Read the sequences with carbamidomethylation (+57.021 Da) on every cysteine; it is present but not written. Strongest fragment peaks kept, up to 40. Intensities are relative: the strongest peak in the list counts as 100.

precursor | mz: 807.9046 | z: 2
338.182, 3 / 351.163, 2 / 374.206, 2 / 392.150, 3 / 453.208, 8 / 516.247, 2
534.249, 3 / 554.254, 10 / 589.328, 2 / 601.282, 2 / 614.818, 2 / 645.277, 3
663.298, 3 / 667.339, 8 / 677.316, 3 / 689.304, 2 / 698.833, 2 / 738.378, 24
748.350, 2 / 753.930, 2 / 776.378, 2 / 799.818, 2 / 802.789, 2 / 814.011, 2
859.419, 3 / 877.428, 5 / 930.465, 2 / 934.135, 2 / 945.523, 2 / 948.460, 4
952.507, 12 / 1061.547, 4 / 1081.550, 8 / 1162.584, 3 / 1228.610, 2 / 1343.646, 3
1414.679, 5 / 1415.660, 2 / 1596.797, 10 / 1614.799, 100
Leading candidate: SLADFEK[+86.0368]ALTDYR (high)
PTMs: hydroxyisobutyrylation on K7
Chemical formula: C72H111N17O25
Theoretical neutral mass: 1613.7937 Da
Bond coverage: 10 of 12
Precursor neutral mass: 1613.795 Da
Order not shown by the fragments: S1-L2, Y12-R13
Marked peaks: 338.182 = y_2 | 453.208 = y_3 | 554.254 = y_4 | 667.339 = y_5 | 738.378 = y_6 | 952.507 = y_7 | 1081.550 = y_8 | 1228.610 = y_9 | 614.818 = y_9++ | 1343.646 = y_10 | 1414.679 = y_11 | 534.249 = b_5 | 663.298 = b_6 | 877.428 = b_7 | 948.460 = b_8 | 1061.547 = b_9 | 1162.584 = b_10 | 698.833 = y_11-H2O++ | 516.247 = b_5-H2O | 859.419 = b_7-H2O | 930.465 = b_8-H2O | 1614.799 = prec

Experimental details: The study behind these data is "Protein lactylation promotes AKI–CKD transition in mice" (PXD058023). Sample origin: Mus musculus. Conditions of this sample: material: kidney. Protease for the digest: trypsin. Recorded on timsTOF Pro. The software merged each recognised isotope cluster into one peak at charge 1.